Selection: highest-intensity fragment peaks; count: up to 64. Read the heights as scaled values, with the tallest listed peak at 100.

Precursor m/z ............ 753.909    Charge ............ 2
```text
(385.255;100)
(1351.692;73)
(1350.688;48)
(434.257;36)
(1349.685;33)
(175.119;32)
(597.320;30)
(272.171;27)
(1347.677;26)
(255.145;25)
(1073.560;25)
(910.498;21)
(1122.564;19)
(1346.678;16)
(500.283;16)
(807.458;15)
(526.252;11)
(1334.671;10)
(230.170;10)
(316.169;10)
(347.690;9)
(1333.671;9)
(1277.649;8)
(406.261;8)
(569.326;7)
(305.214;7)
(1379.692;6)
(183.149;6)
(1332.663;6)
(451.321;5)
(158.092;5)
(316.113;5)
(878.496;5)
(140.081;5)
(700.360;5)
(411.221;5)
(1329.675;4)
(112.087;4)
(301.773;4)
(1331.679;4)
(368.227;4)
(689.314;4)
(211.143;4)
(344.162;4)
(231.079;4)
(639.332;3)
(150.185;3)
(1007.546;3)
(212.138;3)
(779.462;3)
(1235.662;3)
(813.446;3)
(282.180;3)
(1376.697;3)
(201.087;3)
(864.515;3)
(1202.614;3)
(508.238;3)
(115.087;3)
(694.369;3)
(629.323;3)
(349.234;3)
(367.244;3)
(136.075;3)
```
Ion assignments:
385.255 y3
434.257 b1
175.119 y1
597.320 b2
272.171 y2
255.145 y2-NH3
1073.560 y9
910.498 y8
1122.564 b7
500.283 y4
807.458 b4
526.252 int. PIAED
406.261 a1
569.326 a2
305.214 tag ion
183.149 int. PI-CO
158.092 y1-NH3
316.113 int. AED
878.496 b5
700.360 y6
411.221 int. PIAE
112.087 immonium R-NH3
368.227 y3-NH3
211.143 int. PI
639.332 int. PIAEDL
1007.546 b6
779.462 a4
813.446 y7
282.180 int. PIA
201.087 int. AE
694.369 b3
629.323 y5
367.244 y3-H2O
136.075 immonium Y
Leading candidate: [TMTpro]-EYPIAEDLPR
Confidence: near certain, 99%
Modifications: a TMTpro tag on the N-terminus
Calculated mass: 1505.8050 Da
Backbone bonds with an ion: 9 of 9

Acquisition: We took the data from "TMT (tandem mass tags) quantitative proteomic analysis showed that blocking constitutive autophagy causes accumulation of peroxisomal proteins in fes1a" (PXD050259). The sample was obtained from Arabidopsis thaliana. Sample conditions: material: seedlings; medium: MS solid medium. Digest: trypsin. The peptide ions were fragmented by HCD; the mass spectrometer was Q Exactive HF.